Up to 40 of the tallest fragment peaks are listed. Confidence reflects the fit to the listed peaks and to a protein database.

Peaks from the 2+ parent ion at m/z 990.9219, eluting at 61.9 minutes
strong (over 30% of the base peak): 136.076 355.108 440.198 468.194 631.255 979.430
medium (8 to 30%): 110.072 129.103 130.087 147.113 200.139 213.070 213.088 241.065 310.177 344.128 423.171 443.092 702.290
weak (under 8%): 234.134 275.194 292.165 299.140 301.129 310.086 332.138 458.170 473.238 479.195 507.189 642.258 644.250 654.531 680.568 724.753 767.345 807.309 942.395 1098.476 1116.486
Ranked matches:
#1 C(pyrocam)PNIYAYHPDMYYYK (medium)
What each peak is: {"355.108": "b3+", "136.076": "imm Y", "440.198": "a4+", "468.194": "b4+", "979.430": "y7+", "631.255": "b5+", "110.072": "imm H", "147.113": "y1+", "129.103": "y1-H2O+", "310.177": "y2+", "702.290": "b6+", "241.065": "b2+", "130.087": "y1-NH3+", "344.128": "internal-PDM", "213.070": "a2+", "213.088": "internal-PD", "473.238": "y3+", "507.189": "internal-PDMY", "1116.486": "y8+", "1098.476": "y8-H2O+", "292.165": "y2-H2O+", "767.345": "y5+", "301.129": "internal-YH"}

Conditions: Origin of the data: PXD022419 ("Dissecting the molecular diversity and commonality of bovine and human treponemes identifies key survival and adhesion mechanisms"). Recorded for this sample: material: cell pellet. Protease: trypsin. Spectra from Q Exactive.